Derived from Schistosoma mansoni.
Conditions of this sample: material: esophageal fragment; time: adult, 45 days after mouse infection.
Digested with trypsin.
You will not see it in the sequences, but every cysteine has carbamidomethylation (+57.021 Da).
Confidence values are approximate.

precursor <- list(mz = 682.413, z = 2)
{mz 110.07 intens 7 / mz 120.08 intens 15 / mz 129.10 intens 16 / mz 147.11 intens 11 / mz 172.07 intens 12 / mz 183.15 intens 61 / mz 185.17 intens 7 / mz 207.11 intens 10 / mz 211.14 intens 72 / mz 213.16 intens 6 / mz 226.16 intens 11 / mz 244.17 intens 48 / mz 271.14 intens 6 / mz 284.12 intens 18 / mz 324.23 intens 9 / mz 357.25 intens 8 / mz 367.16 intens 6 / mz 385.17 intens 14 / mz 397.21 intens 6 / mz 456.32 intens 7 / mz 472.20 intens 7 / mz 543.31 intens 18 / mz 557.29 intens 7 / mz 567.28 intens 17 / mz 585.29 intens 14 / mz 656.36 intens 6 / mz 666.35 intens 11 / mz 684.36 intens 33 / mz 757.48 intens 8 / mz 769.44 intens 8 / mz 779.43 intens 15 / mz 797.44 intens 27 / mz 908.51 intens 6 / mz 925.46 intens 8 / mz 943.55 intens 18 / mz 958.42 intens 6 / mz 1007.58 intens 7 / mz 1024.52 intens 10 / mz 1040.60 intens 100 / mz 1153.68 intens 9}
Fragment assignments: 147.11 (y1), 244.17 (y2), 357.25 (y3), 456.32 (y4), 757.48 (y7), 943.55 (y9), 1040.60 (y10), 1153.68 (y11), 211.14 (b2), 324.23 (b3), 908.51 (b9), 1007.58 (b10), 129.10 (y1-H2O), 226.16 (y2-H2O), 183.15 (a2), 185.17 (int. IV-CO), 213.16 (int. IV), 284.12 (int. PGE), 385.17 (int. PGET), 397.21 (int. LPGE), 472.20 (int. PGETS), 585.29 (int. PGETSI)
Sequences that fit:
1. LPLPGETSIVLPK - confident
Mods: none; Chemical formula: C64H110N14O18; Share of listed intensity explained: 67%; Backbone bonds with an ion: 8 of 12; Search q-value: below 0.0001; Taxon: Schistosoma mansoni; Precursor neutral mass: 1362.811 Da
Looks chimeric with: GNVAGDSKNDPPKEAESFMAQVIVMNHPGEIK (5+), giving 172.07 (b2), 271.14 (b3), 543.31 (y5), 925.46 (y8), 958.42 (b10), 1024.52 (y9)